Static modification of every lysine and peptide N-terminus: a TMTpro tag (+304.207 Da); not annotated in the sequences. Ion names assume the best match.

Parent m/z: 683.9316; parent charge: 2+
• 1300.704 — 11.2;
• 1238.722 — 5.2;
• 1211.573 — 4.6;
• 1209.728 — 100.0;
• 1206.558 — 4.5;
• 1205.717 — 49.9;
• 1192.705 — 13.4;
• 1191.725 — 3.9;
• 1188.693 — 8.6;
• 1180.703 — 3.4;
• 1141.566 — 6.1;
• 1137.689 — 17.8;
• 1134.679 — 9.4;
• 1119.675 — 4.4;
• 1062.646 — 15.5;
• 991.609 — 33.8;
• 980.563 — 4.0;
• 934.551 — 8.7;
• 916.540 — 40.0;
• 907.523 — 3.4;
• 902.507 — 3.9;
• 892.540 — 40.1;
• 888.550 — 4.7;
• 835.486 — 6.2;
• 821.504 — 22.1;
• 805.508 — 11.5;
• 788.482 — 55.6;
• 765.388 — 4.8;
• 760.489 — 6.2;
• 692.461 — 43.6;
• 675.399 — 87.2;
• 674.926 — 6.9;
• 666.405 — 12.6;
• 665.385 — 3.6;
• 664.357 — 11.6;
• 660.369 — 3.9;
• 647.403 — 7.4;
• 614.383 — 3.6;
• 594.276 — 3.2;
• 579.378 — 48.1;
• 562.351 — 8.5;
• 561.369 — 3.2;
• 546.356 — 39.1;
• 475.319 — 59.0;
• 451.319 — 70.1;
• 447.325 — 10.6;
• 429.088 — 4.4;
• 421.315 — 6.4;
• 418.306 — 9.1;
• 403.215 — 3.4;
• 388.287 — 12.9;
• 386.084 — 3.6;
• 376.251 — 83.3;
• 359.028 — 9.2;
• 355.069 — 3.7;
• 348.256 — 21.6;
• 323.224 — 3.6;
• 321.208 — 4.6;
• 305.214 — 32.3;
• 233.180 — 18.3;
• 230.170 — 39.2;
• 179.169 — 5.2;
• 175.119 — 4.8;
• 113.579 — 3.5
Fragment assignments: [(305.214, "intact tag"), (348.256, "a1"), (376.251, "b1"), (447.325, "a2"), (451.319, "y1"), (475.319, "b2"), (546.356, "b3"), (561.369, "y2-H2O"), (562.351, "y2-NH3"), (579.378, "y2"), (647.403, "a4"), (674.926, "parent-H2O^2"), (675.399, "b4"), (692.461, "y3"), (760.489, "a5"), (788.482, "b5"), (821.504, "y4"), (888.550, "a6"), (892.540, "y5"), (916.540, "b6"), (991.609, "y6")]
Match: AVAELQK
How sure: 0.70
Competing matches: none in contention

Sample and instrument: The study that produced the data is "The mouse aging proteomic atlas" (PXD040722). Source species: Mus musculus. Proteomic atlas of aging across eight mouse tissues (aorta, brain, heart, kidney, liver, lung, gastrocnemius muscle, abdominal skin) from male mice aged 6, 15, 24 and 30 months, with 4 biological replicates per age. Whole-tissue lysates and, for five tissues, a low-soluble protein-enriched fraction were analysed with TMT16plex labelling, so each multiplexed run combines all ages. Conditions of this sample: strain: C57BL/6J; genotype: wild type; mixed in run: ages 6, 15, 24 and 30 months. enzyme=trypsin. The spectra were recorded on Orbitrap Fusion Lumos.